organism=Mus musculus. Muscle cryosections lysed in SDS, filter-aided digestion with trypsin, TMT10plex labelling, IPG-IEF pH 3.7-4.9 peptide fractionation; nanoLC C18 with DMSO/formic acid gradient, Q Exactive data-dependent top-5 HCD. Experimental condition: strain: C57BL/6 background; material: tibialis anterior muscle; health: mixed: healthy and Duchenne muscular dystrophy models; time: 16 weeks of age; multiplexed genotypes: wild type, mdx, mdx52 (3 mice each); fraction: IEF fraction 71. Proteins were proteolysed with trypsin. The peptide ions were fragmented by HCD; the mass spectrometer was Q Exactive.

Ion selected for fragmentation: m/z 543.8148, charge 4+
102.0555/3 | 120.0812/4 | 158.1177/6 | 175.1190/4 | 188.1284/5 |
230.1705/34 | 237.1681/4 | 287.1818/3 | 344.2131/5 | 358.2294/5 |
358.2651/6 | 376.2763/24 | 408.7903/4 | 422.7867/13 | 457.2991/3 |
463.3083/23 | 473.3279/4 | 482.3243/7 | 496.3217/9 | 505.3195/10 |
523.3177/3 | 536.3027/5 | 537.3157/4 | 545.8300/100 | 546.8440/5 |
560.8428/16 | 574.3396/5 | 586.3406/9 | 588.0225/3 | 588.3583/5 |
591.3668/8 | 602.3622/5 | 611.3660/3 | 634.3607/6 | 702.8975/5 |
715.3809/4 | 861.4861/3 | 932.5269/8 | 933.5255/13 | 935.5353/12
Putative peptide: (tmt)-KK(tmt)EFEM(ox)SNLQSK(tmt) (prob. 0.80); else K(tmt)K(tmt)EFEM(ox)SNLQSK(tmt) (prob. 0.15)
Observed mass: 2171.230 Da
Assigned peaks (first sequence): 376.2763 is y1 +K(tmt), 463.3083 is y2 +S, 591.3668 is y3 +Q, 358.2651 is b1 +(tmt)-K, 422.7867 is b3++ +K(tmt)E, 496.3217 is b4++ +F, 560.8428 is b5++ +E, 634.3607 is b6++ +M(ox), 574.3396 is y3-NH3, 287.1818 is y3-H2O++, 344.2131 is y4-NH3++, 102.0555 is immonium E, 120.0812 is immonium F, 230.1705 is whole tag